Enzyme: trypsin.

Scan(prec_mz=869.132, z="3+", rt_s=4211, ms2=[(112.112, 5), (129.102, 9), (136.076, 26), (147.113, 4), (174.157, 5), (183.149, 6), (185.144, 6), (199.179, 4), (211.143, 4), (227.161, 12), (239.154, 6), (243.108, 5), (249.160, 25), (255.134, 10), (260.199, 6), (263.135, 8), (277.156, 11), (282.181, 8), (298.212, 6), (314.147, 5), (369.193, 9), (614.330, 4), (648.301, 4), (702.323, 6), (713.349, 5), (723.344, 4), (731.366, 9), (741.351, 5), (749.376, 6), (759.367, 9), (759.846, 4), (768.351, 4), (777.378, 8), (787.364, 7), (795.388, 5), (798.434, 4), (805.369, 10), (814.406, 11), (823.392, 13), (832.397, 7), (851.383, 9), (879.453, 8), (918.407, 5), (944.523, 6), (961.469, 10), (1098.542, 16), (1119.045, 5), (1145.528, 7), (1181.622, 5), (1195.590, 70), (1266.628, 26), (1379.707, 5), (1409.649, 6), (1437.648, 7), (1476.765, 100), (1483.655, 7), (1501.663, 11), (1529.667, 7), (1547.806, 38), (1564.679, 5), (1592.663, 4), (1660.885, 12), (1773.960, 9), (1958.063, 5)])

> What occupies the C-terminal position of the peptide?
The residue is arginine (R).

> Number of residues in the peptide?
22 residues long.

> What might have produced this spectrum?
YIENQALLLAPIAPHFAEYIYR
Estimated confidence: very high
Close rivals: n/a

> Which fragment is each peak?
y4 614.330, y6 814.406, y7 961.469, y8 1098.542, y9 1195.590, y10 1266.628, y11 1379.707, y12 1476.765, y13 1547.806, y14 1660.885, y15 1773.960, y17 1958.063, b2 277.156, b5 648.301, b6-NH3 702.323, a2 249.160, internal PI-CO 183.149, internal PI 211.143, internal NQ 243.108, internal LAP 282.181, internal ALL 298.212, internal NQA 314.147, imm(Y) 136.076

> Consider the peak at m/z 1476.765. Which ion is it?
mz=1476.765; ion=y12; description=the last 12 residues (PIAPHFAEYIYR), charge 1+